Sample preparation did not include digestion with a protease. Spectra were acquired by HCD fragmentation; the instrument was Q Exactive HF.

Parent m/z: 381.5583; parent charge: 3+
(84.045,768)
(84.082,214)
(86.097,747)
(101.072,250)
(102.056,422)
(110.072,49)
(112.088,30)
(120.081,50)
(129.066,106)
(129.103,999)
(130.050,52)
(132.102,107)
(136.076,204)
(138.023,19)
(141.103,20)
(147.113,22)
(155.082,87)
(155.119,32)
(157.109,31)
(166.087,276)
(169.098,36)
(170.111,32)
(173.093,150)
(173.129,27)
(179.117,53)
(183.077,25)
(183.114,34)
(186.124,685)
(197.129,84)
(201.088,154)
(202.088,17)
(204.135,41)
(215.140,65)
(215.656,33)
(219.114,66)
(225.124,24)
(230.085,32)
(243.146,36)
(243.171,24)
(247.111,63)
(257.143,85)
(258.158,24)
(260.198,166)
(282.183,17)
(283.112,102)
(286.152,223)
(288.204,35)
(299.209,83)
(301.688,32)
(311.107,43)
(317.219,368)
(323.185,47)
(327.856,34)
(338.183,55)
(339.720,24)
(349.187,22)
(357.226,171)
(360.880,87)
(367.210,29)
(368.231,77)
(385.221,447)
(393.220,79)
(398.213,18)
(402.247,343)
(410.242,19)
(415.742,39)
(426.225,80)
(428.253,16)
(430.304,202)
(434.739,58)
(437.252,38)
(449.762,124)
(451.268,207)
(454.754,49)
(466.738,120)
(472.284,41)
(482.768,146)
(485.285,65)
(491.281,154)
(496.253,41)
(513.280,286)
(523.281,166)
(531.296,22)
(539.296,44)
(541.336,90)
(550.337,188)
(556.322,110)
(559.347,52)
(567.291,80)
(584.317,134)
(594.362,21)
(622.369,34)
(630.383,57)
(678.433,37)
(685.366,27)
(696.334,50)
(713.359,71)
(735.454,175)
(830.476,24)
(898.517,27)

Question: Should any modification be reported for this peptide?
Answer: No reportable modification.

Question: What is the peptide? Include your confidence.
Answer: REVQAEIGKL
Estimated confidence: 99%

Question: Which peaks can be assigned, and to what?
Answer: 84.045 Imm-E-18; 84.082 Imm-K-17; 86.097 Imm-L/I; 101.072 Imm-Q; 102.056 Imm-E; 112.088 Imm-R-17; 132.102 y1; 215.656 y4^2; 243.171 y2-17; 257.143 b4^2; 258.158 a2; 260.198 y2; 286.152 b2; 299.209 y3-18; 317.219 y3; 357.226 a3; 367.210 b3-18; 385.221 b3; 428.253 internal EIGK; 430.304 y4; 485.285 a4; 496.253 b4-17; 513.280 b4; 541.336 y5-18; 556.322 a5; 559.347 y5; 567.291 b5-17; 584.317 b5; 630.383 y6; 685.366 a6; 696.334 b6-17; 713.359 b6